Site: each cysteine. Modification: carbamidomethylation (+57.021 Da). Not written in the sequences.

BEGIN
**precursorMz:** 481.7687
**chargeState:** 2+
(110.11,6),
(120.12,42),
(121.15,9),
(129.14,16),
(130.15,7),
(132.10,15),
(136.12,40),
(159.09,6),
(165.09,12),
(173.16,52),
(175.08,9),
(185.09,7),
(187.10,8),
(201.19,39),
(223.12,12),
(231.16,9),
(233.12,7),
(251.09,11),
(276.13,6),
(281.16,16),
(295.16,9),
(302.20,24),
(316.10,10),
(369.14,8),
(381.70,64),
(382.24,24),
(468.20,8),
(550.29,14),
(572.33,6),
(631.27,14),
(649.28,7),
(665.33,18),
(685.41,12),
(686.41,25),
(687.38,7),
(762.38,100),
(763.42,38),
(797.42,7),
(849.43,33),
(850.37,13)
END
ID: ISPDRVYI
Est. probability: 99%
Modified residues: none | Molecular formula: C44H71N11O13 | Calculated monoisotopic mass: 961.5233 Da | Precursor error: -0.5 ppm | Explained intensity: 59% | Bonds covered: 6 of 7 | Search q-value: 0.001 | Protein's organism: Homo sapiens | Observed mass: 961.523 Da | Termini: one end was not made by the enzyme
Annotation:
m/z 132.10: y1
m/z 136.12: Y immonium
m/z 173.16: a2
m/z 201.19: b2
m/z 281.16: b3-NH3
m/z 295.16: y2
m/z 381.70: y6 2+
m/z 550.29: y4
m/z 665.33: y5
m/z 762.38: y6
m/z 763.42: y6 iso1
m/z 849.43: y7
m/z 850.37: y7 iso1

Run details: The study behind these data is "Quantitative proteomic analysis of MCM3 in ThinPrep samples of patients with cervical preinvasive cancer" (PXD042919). The sample was sourced from Homo sapiens. Sample conditions: material: cervical cytology cells (ThinPrep liquid-based sample); method: Orbitrap Fusion Lumos, DDA. Digested with trypsin. MS2 resolution: low (0.5 m/z tolerance).